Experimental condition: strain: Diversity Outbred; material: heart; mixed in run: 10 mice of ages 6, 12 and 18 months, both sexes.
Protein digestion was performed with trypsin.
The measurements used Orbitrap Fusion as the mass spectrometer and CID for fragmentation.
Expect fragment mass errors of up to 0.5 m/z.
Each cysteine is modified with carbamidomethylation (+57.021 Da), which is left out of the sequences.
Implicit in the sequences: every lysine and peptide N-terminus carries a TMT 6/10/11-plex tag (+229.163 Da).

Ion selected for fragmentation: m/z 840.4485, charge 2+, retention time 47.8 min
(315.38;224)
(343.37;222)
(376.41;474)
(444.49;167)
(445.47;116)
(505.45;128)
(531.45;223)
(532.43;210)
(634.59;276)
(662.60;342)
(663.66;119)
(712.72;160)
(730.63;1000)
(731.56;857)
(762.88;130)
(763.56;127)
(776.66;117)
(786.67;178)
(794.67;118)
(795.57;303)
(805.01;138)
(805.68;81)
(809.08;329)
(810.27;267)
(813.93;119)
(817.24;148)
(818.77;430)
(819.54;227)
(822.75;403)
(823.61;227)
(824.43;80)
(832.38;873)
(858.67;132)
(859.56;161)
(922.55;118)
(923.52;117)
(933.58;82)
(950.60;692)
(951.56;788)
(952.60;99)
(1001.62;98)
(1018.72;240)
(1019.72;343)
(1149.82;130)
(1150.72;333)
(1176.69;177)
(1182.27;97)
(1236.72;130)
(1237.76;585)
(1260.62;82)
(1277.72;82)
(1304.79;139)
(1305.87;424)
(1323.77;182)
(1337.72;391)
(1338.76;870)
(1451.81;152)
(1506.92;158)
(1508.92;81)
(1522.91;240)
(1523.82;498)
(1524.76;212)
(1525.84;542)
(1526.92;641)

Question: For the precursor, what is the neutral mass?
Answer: M = (m/z − 1.00728) × 2 = 1678.882 Da.

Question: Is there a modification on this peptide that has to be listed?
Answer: No, nothing to report.

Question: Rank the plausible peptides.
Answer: LTSMCQPQEK [0.99]

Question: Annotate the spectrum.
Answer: {"315.38": "a1", "343.37": "b1", "376.41": "y1", "444.49": "b2", "505.45": "y2", "531.45": "b3", "634.59": "a4", "662.60": "b4", "663.66": "b4 isotope", "730.63": "y4", "858.67": "y5", "933.58": "b6-NH3", "950.60": "b6", "1018.72": "y6", "1149.82": "y7", "1236.72": "y8", "1304.79": "b9", "1337.72": "y9"}

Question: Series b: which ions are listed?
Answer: b1, b2, b3, b4, b6 and b9.

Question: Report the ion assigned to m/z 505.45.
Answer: At m/z 505.45 the ion is y2, which denotes the last 2 residues (EK), charge 1+.

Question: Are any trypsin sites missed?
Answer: Zero.